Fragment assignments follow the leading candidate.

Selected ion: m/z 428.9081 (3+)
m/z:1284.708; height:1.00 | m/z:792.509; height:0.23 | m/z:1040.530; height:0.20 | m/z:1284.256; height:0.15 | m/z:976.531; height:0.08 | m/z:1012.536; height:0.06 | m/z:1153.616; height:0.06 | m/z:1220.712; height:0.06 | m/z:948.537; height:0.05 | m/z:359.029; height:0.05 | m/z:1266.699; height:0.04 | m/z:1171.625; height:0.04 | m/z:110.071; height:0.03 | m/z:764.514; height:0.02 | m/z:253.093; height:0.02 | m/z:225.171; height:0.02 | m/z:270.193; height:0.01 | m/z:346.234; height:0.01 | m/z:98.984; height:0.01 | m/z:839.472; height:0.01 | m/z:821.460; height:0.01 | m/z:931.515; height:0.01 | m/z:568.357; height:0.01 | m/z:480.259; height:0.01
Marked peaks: b2 at 270.193, b9 at 1040.530, b10 at 1153.616, b8-CH4SO at 839.472, b9-CH4SO at 976.531, a9 at 1012.536, p at 1284.708, imm. H at 110.071
Assignment: RLM(ox)GSVKDHLL
Probability: 0.90
Also possible: none
Chemical formula: C55H97N17O16S | Matched intensity: 66% | Protein: Protein timeless homolog (TIMELESS, Q9UNS1) | Location: 356-366 | Observed mass: 1283.702 Da

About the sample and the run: The sample is from Homo sapiens. Sample details: run type: fraction series; strain: SK-N-MC expressing HLA-A*02:01; material: cells; health: Ewing sarcoma; treatment: untreated; extract: HLA class I peptides (bb7.2 immunoprecipitation); fraction: 2. Undigested sample; no protease applied. MS instrument: Orbitrap Fusion.